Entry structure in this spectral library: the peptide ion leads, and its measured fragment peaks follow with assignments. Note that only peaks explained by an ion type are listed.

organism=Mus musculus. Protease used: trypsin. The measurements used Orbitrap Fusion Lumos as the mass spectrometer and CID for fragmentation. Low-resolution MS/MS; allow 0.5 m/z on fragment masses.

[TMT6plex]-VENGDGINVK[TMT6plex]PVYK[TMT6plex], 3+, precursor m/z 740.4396
'1128.81','0.09' b9 isotope
'1127.73','0.13' b9
'1028.38','0.11' b8
'946.48','0.45' y13 2+
'937.52','0.19' y13-NH3 2+ or y13-H2O 2+
'914.34','0.17' b7
'881.91','0.36' y12 2+
'841.38','0.29' b12 2+
'744.37','0.17' b5
'735.42','1.00' y4
'653.57','0.40' y7 2+
'596.58','0.38' y6 2+
'572.24','0.15' b3
'547.16','0.44' y5 2+
'539.32','0.30' y2
'376.32','0.21' y1
'329.24','0.14' b1
'301.32','0.10' a1
Certainty: 95%

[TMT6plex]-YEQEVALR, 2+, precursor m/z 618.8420
'1062.62','0.55' b7
'949.59','0.79' b6
'878.32','0.45' b5
'844.43','0.43' y7
'779.33','1.00' b4
'751.37','0.15' a4
'650.28','0.19' b3
'610.17','0.72' precursor-H2O 2+
'458.36','0.77' y4
Certainty: 98%

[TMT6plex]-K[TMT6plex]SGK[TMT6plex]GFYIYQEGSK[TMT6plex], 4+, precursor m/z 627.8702
'930.54','0.07' b10 2+
'867.02','0.09' b9 2+
'784.95','0.58' b8 2+
'777.42','0.09' y5
'760.27','0.11' y5-NH3
'728.51','0.10' b7 2+
'682.74','0.24' y9 2+ or b12 3+
'663.88','1.00' b11 3+
'649.38','0.26' y4
'620.79','0.55' b10 3+
'578.10','0.55' b9 3+
'523.71','0.42' b8 3+
'521.27','0.06' y3 isotope
'520.36','0.31' y3
'486.28','0.20' b7 3+
'463.20','0.07' y2
'376.33','0.07' y1
Certainty: 99%

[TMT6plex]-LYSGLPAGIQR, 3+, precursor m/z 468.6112
'764.52','0.04' b5 isotope
'763.38','0.46' b5
'651.37','0.02' b4 isotope
'650.35','0.22' b4
'642.41','0.03' y6 isotope
'641.38','0.39' y6
'551.48','0.03' b9 2+
'544.34','0.05' y5
'494.80','0.05' b8 2+
'473.34','0.04' y4
'430.83','0.14' b6 2+
'382.33','0.15' b5 2+
'321.33','1.00' y6 2+
Certainty: 99%

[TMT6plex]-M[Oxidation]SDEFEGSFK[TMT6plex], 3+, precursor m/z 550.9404
'855.36','0.12' b5
'708.31','0.11' b4
'638.42','0.26' b9 2+
'629.38','0.60' b9-H2O 2+
'610.47','0.09' y3
'564.76','0.30' b8 2+
'544.96','1.00' precursor-H2O 3+
'523.42','0.40' y2
'521.37','0.31' b7 2+
'492.81','0.22' b6 2+
'463.33','0.05' y6-H2O 2+
'428.37','0.06' b5 2+
'389.71','0.07' y5-H2O 2+
'376.29','0.40' y1
Certainty: 99%